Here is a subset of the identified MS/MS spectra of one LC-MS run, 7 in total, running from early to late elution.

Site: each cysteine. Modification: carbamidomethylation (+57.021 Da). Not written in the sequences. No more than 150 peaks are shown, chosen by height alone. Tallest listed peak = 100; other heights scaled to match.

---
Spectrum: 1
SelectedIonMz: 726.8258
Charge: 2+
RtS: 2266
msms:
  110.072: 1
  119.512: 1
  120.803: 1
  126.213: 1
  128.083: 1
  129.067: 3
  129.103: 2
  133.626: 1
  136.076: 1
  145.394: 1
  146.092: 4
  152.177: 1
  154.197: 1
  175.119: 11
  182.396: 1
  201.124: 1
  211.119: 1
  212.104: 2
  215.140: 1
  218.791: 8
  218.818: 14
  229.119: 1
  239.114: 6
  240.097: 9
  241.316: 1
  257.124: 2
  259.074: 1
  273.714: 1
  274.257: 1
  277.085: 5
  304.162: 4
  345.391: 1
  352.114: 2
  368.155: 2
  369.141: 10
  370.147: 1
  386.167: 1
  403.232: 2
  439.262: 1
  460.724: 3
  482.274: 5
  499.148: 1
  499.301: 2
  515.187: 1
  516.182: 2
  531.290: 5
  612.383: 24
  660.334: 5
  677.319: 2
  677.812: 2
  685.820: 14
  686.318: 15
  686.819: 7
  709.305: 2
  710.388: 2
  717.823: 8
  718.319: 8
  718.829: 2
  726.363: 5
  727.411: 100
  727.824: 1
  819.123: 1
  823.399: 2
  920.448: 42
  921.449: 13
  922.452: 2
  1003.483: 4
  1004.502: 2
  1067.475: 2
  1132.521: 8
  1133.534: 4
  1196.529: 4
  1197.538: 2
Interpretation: QQEM(ox)PYEQVER - 99%
Calculated monoisotopic mass: 1451.6351 Da; Protein: Tiggrin (Tig, Q9VMD9); Position in protein: 1382-1392
Marked peaks:
| m/z | ion |
|---|---|
| 175.119 | y1 |
| 304.162 | y2 |
| 403.232 | y3 |
| 531.290 | y4 |
| 660.334 | y5 |
| 823.399 | y6 |
| 920.448 | y7 |
| 460.724 | y7++ |
| 1067.475 | y8 |
| 1196.529 | y9 |
| 257.124 | b2 |
| 386.167 | b3 |
| 1003.483 | y8-CH4SO |
| 1132.521 | y9-CH4SO |
| 239.114 | b2-H2O |
| 240.097 | b2-NH3 |
| 368.155 | b3-H2O |
| 369.141 | b3-NH3 |
| 515.187 | b4-H2O |
| 516.182 | b4-NH3 |
| 717.823 | prec-H2O++ |
| 201.124 | internal VE-CO |
| 229.119 | internal VE |
| 259.074 | internal EM(ox)-H2O |
| 277.085 | internal EM(ox) |
| 136.076 | imm Y |
| 370.147 | b3-NH3 iso1 |
| 718.319 | prec-H2O++ iso1 |
| 921.449 | y7 iso1 |
| 922.452 | y7 iso2 |
| 1133.534 | y9-CH4SO iso1 |
| 1197.538 | y9 iso1 |

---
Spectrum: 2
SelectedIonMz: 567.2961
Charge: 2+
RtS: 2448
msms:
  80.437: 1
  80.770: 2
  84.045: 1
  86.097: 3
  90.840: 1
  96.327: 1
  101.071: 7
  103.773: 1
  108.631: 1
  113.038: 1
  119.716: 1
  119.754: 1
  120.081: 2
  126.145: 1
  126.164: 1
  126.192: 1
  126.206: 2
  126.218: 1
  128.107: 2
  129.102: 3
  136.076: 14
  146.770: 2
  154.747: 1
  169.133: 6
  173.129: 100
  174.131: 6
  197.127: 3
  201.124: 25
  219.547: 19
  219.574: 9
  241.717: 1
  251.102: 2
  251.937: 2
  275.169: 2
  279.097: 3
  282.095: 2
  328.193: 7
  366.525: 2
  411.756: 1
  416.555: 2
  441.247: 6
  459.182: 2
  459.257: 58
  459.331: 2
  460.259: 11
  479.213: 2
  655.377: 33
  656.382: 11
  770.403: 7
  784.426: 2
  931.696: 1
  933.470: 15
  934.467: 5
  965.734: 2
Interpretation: TVYDPVPSQK - 99%
Calculated monoisotopic mass: 1132.5764 Da
Marked peaks:
| m/z | ion |
|---|---|
| 275.169 | y2 |
| 459.257 | y4 |
| 655.377 | y6 |
| 328.193 | y6++ |
| 770.403 | y7 |
| 933.470 | y8 |
| 201.124 | b2 |
| 479.213 | b4 |
| 129.102 | y1-H2O |
| 441.247 | y4-H2O |
| 173.129 | a2 |
| 169.133 | internal PV-CO |
| 197.127 | internal PV |
| 251.102 | internal YD-CO |
| 279.097 | internal YD |
| 84.045 | imm Q-NH3 |
| 101.071 | imm Q |
| 136.076 | imm Y |
| 174.131 | a2 iso1 |
| 460.259 | y4 iso1 |
| 656.382 | y6 iso1 |
| 934.467 | y8 iso1 |

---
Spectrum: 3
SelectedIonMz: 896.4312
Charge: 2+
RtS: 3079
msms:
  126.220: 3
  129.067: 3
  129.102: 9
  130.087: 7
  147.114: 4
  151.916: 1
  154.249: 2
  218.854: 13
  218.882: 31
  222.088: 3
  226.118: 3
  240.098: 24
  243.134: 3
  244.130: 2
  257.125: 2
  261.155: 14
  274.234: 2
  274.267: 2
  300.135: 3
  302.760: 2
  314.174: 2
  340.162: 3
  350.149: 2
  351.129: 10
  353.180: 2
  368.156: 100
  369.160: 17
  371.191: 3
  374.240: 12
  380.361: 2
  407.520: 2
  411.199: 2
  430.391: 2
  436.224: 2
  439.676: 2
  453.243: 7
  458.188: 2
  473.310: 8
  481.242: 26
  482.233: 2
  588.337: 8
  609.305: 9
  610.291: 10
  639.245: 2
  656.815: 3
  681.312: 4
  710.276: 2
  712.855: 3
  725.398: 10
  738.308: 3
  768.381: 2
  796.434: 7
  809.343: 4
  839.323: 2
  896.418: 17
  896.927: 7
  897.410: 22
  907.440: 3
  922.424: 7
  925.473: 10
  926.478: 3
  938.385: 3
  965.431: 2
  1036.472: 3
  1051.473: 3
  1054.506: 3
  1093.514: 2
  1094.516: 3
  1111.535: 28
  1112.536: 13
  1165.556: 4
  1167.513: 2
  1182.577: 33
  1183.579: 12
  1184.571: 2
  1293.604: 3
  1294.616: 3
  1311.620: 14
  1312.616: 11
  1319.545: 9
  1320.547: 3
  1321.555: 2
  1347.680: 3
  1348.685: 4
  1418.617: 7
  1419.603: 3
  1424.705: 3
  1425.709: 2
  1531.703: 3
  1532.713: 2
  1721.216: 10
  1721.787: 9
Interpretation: (pyro)-QQQLEAGEEAHDVLNK - 99%
Calculated monoisotopic mass: 1790.8435 Da; Protein: Large ribosomal subunit protein mL43 (mRpL43, Q9W1L1); Position in protein: 173-188
Marked peaks:
| m/z | ion |
|---|---|
| 147.114 | y1 |
| 261.155 | y2 |
| 374.240 | y3 |
| 473.310 | y4 |
| 588.337 | y5 |
| 725.398 | y6 |
| 796.434 | y7 |
| 925.473 | y8 |
| 1054.506 | y9 |
| 1111.535 | y10 |
| 1182.577 | y11 |
| 1311.620 | y12 |
| 1424.705 | y13 |
| 712.855 | y13++ |
| 240.098 | b2 |
| 368.156 | b3 |
| 481.242 | b4 |
| 610.291 | b5 |
| 681.312 | b6 |
| 1319.545 | b12 |
| 1418.617 | b13 |
| 1531.703 | b14 |
| 129.102 | y1-H2O |
| 130.087 | y1-NH3 |
| 244.130 | y2-NH3 |
| 1093.514 | y10-H2O |
| 1094.516 | y10-NH3 |
| 1165.556 | y11-NH3 |
| 1293.604 | y12-H2O |
| 768.381 | y14-NH3++ |
| 222.088 | b2-H2O |
| 350.149 | b3-H2O |
| 351.129 | b3-NH3 |
| 340.162 | a3 |
| 453.243 | a4 |
| 129.067 | internal AG |
| 243.134 | internal LE |
| 257.125 | internal QQ |
| 314.174 | internal LEA |
| 353.180 | internal QLE-H2O |
| 371.191 | internal QLE |
| 369.160 | b3 iso1 |
| 926.478 | y8 iso1 |
| 1112.536 | y10 iso1 |
| 1183.579 | y11 iso1 |
| 1294.616 | y12-H2O iso1 |
| 1312.616 | y12 iso1 |
| 1320.547 | b12 iso1 |
| 1321.555 | b12 iso2 |
| 1425.709 | y13 iso1 |
| 1532.713 | b14 iso1 |

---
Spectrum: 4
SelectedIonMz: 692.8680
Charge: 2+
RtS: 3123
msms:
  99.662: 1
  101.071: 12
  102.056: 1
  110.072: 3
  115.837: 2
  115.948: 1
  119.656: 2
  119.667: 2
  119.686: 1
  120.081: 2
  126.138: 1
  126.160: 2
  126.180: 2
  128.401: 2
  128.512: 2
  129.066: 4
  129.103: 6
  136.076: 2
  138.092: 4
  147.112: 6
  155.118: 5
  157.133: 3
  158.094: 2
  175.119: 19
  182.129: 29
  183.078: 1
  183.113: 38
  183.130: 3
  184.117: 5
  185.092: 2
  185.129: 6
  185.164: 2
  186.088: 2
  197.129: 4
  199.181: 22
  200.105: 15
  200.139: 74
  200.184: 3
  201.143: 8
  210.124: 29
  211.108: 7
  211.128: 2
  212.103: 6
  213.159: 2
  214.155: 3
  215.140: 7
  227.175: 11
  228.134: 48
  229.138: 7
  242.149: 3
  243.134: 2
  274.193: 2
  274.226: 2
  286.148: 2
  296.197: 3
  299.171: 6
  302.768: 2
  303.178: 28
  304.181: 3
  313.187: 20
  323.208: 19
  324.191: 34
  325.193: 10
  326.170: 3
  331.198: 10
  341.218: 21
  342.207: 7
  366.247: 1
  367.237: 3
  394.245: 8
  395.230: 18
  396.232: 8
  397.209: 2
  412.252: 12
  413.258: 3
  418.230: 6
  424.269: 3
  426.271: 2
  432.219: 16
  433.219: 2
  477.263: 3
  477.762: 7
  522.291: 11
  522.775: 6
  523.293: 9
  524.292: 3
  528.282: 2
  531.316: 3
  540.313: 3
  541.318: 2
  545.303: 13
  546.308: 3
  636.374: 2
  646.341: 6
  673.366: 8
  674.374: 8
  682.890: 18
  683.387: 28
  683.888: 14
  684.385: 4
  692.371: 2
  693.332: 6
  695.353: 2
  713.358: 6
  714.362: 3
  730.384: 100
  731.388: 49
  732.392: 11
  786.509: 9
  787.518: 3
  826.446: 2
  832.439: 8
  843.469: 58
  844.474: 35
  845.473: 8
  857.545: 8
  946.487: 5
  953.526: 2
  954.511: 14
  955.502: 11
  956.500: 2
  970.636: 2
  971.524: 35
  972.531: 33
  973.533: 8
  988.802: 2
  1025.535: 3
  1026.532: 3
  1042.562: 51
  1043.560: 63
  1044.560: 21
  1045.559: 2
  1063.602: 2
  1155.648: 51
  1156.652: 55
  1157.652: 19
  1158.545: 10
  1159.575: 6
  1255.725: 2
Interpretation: LLDPNSVDLSPSK - 90%
Calculated monoisotopic mass: 1383.7246 Da
Marked peaks:
| m/z | ion |
|---|---|
| 147.112 | y1 |
| 331.198 | y3 |
| 418.230 | y4 |
| 531.316 | y5 |
| 646.341 | y6 |
| 832.439 | y8 |
| 946.487 | y9 |
| 1158.545 | y11 |
| 227.175 | b2 |
| 342.207 | b3 |
| 129.103 | y1-H2O |
| 313.187 | y3-H2O |
| 1025.535 | y10-H2O |
| 324.191 | b3-H2O |
| 199.181 | a2 |
| 200.184 | a2 iso1 |
| 325.193 | b3-H2O iso1 |
| 1026.532 | y10-H2O iso1 |
Another precursor seems to contribute: QVLAQIGQIEQR, charge 2, m/z 691.89; its peaks: y1 175.119, b2 228.134, y2 303.178, b3 341.218, b4 412.252, y3 432.219, b5 540.313, y4 545.303, y5 673.366, y6 730.384, y7 843.469, y8 971.524, y9 1042.562, y10 1155.648

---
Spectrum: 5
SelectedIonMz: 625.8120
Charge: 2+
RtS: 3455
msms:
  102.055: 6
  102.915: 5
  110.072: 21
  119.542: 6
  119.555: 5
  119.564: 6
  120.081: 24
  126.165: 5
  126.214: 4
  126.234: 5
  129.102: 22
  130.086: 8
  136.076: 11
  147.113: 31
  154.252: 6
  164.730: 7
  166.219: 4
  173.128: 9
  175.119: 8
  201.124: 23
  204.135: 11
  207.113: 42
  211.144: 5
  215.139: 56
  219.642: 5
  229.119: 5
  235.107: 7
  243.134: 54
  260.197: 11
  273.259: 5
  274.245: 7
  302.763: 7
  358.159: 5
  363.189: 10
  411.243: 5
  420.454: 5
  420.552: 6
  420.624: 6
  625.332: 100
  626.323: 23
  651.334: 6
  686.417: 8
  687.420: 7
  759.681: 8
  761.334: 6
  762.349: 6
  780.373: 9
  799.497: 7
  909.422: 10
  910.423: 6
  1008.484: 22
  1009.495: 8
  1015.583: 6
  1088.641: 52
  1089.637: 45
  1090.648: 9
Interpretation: LEVEEFEDIK - 99%
Calculated monoisotopic mass: 1249.6078 Da; Protein: Protein SET (Set, P53997); Position in protein: 111-120
Marked peaks:
| m/z | ion |
|---|---|
| 147.113 | y1 |
| 260.197 | y2 |
| 651.334 | y5 |
| 780.373 | y6 |
| 909.422 | y7 |
| 1008.484 | y8 |
| 243.134 | b2 |
| 129.102 | y1-H2O |
| 130.086 | y1-NH3 |
| 215.139 | a2 |
| 358.159 | internal EVE |
| 102.055 | imm E |
| 120.081 | imm F |
| 910.423 | y7 iso1 |
| 1009.495 | y8 iso1 |

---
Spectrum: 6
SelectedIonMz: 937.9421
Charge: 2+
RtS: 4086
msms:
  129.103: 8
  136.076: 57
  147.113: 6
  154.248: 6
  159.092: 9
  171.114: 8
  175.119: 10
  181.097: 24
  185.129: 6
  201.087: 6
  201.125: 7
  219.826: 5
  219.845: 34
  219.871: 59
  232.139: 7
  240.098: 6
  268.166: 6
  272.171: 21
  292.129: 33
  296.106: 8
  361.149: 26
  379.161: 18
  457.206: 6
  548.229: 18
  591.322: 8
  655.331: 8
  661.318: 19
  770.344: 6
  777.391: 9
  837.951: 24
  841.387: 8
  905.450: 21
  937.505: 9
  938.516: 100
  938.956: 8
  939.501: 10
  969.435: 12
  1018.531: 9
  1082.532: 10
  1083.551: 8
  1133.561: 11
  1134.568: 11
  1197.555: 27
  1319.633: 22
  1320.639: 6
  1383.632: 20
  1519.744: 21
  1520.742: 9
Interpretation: YQSLWDLQADM(ox)LYGR - 99%
Calculated monoisotopic mass: 1873.8669 Da; Protein: Dynein heavy chain, cytoplasmic (Dhc64C, P37276); Position in protein: 1047-1061
Marked peaks:
| m/z | ion |
|---|---|
| 175.119 | y1 |
| 232.139 | y2 |
| 655.331 | y5 |
| 770.344 | y6 |
| 841.387 | y7 |
| 969.435 | y8 |
| 1082.532 | y9 |
| 1197.555 | y10 |
| 1383.632 | y11 |
| 292.129 | b2 |
| 379.161 | b3 |
| 591.322 | y5-CH4SO |
| 777.391 | y7-CH4SO |
| 905.450 | y8-CH4SO |
| 1018.531 | y9-CH4SO |
| 1133.561 | y10-CH4SO |
| 1319.633 | y11-CH4SO |
| 1519.744 | y13-CH4SO |
| 361.149 | b3-H2O |
| 136.076 | imm Y |
| 159.092 | imm W |
| 1134.568 | y10-CH4SO iso1 |
| 1320.639 | y11-CH4SO iso1 |
| 1520.742 | y13-CH4SO iso1 |

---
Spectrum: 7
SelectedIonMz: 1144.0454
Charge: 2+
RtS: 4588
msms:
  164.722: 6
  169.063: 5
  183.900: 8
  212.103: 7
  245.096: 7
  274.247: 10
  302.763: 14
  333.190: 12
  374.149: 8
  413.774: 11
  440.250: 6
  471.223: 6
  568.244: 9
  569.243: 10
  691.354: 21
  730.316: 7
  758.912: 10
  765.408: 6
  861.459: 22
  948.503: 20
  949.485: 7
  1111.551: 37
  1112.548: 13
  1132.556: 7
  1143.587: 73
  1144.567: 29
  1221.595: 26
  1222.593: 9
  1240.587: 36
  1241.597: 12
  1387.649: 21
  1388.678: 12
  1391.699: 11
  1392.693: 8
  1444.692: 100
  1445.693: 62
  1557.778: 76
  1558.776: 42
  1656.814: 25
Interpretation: IDQNCVLGFEYSGINMLTGR - 99%
Calculated monoisotopic mass: 2286.0773 Da
Marked peaks:
| m/z | ion |
|---|---|
| 333.190 | y3 |
| 691.354 | y6 |
| 861.459 | y8 |
| 948.503 | y9 |
| 1111.551 | y10 |
| 1240.587 | y11 |
| 1387.649 | y12 |
| 1444.692 | y13 |
| 1557.778 | y14 |
| 1656.814 | y15 |
| 471.223 | b4 |
| 730.316 | b6 |
| 374.149 | internal NCV |
| 1112.548 | y10 iso1 |
| 1241.597 | y11 iso1 |
| 1445.693 | y13 iso1 |
| 1558.776 | y14 iso1 |

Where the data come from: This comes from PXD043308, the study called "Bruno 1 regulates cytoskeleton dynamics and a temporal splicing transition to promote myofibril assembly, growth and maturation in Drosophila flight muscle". Sample source (organism): Drosophila melanogaster. Sample details: material: flight muscle. Protease: trypsin. MS2 spectra: HCD, acquired on Q Exactive HF.